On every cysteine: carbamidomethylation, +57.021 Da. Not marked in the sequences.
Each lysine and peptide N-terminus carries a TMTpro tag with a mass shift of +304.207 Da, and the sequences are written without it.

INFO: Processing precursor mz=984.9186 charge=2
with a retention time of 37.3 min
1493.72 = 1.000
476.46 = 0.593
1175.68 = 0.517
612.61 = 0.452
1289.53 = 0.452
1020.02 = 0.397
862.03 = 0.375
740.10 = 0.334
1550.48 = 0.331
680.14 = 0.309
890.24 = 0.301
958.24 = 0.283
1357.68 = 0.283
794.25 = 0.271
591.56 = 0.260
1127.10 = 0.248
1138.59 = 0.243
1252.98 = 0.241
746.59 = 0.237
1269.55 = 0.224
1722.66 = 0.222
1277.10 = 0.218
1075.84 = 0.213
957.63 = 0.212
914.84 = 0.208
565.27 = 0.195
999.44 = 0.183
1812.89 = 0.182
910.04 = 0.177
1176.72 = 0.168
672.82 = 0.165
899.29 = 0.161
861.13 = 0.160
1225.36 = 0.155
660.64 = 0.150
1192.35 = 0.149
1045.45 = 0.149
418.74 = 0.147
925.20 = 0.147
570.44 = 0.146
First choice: GSYGGGDGGYNGFGGDGGN
ID confidence: 90%
Elemental formula: C76[13C]7H114N22[15N]2O32; Monoisotopic mass: 1967.8207 Da; Neutral mass: 1967.823 Da; Termini: one end was not made by the enzyme; Stretches of unproven order: G1-Y3, G4-G9, G12-F13, G15-D16, G17-N19
Annotated peaks: 476.46 [y6], 680.14 [y8 +GF], 794.25 [y9 +N], 957.63 [y10 +Y], 1357.68 [y16], 612.61 [b3 +GSY], 1175.68 [b10], 1289.53 [b11 +N], 1493.72 [b13 +GF], 1550.48 [b14 +G], 1722.66 [b16 +GD], 1225.36 [y14-H2O], 1176.72 [b10 iso1]

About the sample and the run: Species of origin: Mus musculus. Proteolysis: trypsin. The peptide ions were fragmented by CID; the mass spectrometer was Orbitrap Eclipse. Fragment masses are of low resolution, good to about 0.5 m/z.